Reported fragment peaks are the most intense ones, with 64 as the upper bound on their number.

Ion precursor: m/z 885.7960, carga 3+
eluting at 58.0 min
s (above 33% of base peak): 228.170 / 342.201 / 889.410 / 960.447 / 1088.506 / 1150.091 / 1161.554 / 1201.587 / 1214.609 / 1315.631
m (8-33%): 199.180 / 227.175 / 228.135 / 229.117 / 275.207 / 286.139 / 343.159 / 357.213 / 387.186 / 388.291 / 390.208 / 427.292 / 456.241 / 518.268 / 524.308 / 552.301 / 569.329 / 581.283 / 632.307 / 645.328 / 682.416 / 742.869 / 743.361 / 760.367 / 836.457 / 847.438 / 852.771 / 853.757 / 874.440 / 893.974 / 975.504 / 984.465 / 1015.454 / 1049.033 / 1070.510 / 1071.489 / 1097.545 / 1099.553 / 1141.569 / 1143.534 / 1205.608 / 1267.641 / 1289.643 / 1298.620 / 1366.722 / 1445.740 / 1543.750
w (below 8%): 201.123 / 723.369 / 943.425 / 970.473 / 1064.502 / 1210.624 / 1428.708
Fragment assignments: {"y2": 275.207, "y3": 388.291, "y7": 847.438, "y9": 1064.502, "y10": 1161.554, "y10^2+": 581.283, "y11": 1289.643, "y11^2+": 645.328, "y13": 1445.740, "y13^2+": 723.369, "y15^2+": 836.457, "y16^2+": 893.974, "y17^2+": 975.504, "y18^2+": 1049.033, "y19^2+": 1099.553, "y20^2+": 1150.091, "y21^2+": 1214.609, "y22^3+": 852.771, "b2": 228.170, "b3": 357.213, "b8": 984.465, "b9": 1097.545, "b10": 1210.624, "b11": 1267.641, "b12": 1366.722, "y10-18": 1143.534, "y13-17": 1428.708, "y20-17^2+": 1141.569, "y21-18^2+": 1205.608, "internal DL-28": 201.123, "internal DL": 229.117}
Candidate: VKETTFYDLLGVKPGC(cam)SQEDLKK
Match confidence: 99%
Formula: C118H191N29O38S; Calculated mass: 2654.3626 Da; Intensity explained: 48%; Cleavages seen: 17 of 22; Species: Nasonia vitripennis; Measured neutral mass: 2654.366 Da; Residues whose order the peaks leave open: G15-C16, S17-D20
Another precursor seems to contribute: LIDLNLQAEQNQSQR/2 at m/z 885.46, with b2 227.175, b3 342.201, y3 390.208, y4 518.268, b5 569.329, y5 632.307, b6 682.416, y6 760.367, y7 889.410, y8 960.447, y9 1088.506, y10 1201.587, y11 1315.631, y13 1543.750

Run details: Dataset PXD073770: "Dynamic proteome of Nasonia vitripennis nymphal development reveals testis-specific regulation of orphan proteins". Sample source (organism): Nasonia vitripennis. Protein digestion was performed with trypsin. The experiment used Q Exactive HF as its mass spectrometer.